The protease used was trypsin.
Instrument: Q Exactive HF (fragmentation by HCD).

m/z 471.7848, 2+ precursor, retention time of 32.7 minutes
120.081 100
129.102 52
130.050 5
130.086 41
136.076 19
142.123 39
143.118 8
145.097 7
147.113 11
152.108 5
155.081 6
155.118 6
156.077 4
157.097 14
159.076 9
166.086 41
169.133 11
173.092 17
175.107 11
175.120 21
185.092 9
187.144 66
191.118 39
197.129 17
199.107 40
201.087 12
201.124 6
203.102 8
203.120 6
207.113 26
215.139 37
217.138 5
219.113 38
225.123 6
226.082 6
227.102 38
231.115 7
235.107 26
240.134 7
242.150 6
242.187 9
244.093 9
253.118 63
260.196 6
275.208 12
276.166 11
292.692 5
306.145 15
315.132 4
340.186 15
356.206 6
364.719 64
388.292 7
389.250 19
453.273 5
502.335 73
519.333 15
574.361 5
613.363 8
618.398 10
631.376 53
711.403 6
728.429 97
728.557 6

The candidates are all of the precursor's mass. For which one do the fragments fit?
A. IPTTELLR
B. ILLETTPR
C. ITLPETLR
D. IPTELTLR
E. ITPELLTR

Option E. b and y ions that find a matching peak: 2 for A, 1 for B, 5 for C, 4 for D and 8 for E.

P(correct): 0.99
Peaks accounted for: 728.43 = y6, 502.34 = y4, 187.14 = a2, 364.72 = y6++, 631.38 = y5, 215.14 = b2, 175.12 = y1, 389.25 = y3, 197.13 = b2-H2O, 340.19 = int(PEL), 276.17 = y2, 613.36 = y5-H2O, 356.21 = y6-NH3++, 711.40 = y6-NH3, 453.27 = int(PELL)